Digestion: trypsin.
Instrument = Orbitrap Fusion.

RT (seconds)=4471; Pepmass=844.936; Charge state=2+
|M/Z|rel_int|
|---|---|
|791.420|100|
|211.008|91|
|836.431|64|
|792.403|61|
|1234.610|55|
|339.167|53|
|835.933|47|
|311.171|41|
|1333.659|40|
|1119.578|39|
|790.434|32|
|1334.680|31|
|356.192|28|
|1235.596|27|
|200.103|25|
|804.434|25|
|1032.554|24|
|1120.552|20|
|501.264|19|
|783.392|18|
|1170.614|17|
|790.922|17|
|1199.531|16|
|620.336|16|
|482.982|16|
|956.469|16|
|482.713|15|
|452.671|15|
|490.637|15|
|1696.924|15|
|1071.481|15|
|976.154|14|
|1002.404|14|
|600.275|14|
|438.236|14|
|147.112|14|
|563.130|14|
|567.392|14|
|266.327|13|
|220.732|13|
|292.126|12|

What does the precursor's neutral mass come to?
It is 1687.857 Da, since (m/z − 1.00728) × 2 gives that value.

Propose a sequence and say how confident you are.
* QAGVVDSGGQGLM[Oxidation]QVVK 0.99

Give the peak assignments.
836.43: prec-NH3 2+, 1234.61: y12, 339.17: b4-NH3, 835.93: prec-H2O 2+, 1333.66: y13, 1119.58: y11, 790.43: y7, 356.19: b4, 200.10: b2, 1032.55: y10, 1170.61: y12-CH4SO, 1199.53: b13-NH3, 620.34: y5, 438.24: b5-NH3, 147.11: y1

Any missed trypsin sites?
None were missed.